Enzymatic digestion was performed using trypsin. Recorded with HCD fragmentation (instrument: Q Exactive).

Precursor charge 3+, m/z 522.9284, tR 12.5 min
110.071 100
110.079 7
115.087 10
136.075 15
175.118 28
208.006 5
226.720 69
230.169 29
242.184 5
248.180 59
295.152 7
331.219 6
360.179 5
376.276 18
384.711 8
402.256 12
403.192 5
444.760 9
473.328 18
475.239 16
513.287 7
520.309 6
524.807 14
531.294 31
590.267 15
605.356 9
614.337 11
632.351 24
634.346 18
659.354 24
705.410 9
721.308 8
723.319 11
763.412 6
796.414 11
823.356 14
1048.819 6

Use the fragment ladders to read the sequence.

Precursor m/z 522.9284, charge 3+, neutral mass 1565.763 Da.

Here is the y series, read from the C-terminus and starting from water plus a proton (19.018):
y1 175.118: +156.100 = R
y3 475.239: +300.121 = a gap that could be H + Y, or N + W
y4 590.267: +115.028 = D
y5 721.308: +131.041 = M
From the end of the y ladder to the whole peptide (MH+): 845.46 = unidentified residues

b fragments, read from the N-terminus, starting with one proton (1.007):
b1 331.219: +330.212 = T with the terminal +229.16
b2 402.256: +71.037 = A
b3 531.294: +129.038 = E
b4 632.351: +101.057 = T

Across the two ladders, b 632.351 to the complement of y 721.308: 214.12 = a gap that could be L/I + T

These steps get as far as [TMT6plex]-TAET<214.12>MD<300.121>R, leaving the gaps open.

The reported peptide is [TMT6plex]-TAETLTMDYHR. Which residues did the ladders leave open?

LT weighs 214.132, for the gap of 214.12.
YH weighs 300.122, for the gap of 300.121.
Its calculated mass is 1565.771 Da, and the precursor gives 1565.763.

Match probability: 0.99
Explained peaks: 110.07: immonium H, 136.08: immonium Y, 175.12: y1, 230.17: whole tag, 295.15: y2-NH3, 331.22: b1, 402.26: b2, 475.24: y3, 513.29: b3-H2O, 531.29: b3, 590.27: y4, 614.34: b4-H2O, 632.35: b4, 721.31: y5